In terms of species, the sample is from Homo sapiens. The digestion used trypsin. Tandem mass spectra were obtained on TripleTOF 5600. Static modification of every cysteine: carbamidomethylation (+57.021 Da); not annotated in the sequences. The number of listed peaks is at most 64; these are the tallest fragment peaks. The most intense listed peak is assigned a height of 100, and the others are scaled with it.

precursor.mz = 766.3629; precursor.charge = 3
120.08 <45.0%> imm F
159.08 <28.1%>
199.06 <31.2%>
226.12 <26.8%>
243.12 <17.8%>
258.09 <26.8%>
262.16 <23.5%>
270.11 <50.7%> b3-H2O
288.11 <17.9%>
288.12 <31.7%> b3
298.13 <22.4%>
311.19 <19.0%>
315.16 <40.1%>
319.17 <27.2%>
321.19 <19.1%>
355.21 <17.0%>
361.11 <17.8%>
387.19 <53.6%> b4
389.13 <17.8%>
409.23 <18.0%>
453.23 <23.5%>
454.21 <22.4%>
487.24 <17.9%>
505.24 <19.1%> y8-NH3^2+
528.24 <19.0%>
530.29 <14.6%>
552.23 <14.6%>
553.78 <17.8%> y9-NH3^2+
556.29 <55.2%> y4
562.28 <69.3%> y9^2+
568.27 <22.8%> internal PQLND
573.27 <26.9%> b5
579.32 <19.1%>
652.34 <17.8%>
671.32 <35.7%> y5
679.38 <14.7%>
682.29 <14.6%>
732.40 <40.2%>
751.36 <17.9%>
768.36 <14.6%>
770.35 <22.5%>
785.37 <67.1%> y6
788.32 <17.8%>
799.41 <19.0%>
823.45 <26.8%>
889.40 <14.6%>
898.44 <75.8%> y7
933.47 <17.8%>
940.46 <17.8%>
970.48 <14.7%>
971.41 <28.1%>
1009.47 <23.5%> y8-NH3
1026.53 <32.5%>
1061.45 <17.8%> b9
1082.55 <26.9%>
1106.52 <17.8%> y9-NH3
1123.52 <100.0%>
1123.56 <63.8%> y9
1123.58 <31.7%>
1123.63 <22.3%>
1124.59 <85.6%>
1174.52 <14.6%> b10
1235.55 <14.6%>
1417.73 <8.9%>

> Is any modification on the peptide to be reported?
No, nothing to report.

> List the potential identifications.
1. DTAVWQAECLPQLNDFFSR (confidence 99%)